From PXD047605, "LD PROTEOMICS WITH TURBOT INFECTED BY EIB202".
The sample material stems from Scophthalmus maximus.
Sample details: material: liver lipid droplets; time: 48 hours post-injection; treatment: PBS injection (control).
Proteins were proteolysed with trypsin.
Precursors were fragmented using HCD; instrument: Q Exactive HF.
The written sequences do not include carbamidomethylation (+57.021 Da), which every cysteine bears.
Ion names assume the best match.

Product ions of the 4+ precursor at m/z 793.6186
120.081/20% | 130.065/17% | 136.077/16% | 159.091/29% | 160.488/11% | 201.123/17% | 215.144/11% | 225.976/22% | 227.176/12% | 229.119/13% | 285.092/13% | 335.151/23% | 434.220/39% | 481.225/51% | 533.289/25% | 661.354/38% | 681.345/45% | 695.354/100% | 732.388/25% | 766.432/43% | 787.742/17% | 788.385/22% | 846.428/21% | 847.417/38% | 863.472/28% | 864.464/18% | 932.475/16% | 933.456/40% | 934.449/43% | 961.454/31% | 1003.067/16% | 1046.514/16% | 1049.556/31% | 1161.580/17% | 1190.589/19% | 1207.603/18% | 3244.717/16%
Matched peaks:
159.09 → immonium W
201.12 → a2
229.12 → b2
335.15 → y2
434.22 → y3
533.29 → y4
661.35 → y5
732.39 → y6
846.43 → y7
863.47 → b8
933.46 → y8
1049.56 → b9
1161.58 → y10
1190.59 → b11-NH3
1207.60 → b11
Best match: VELLHN(deam)GVWGTVCDDQWDISNAQVVCR
Conf.: medium
Neutral mass: 3170.445 Da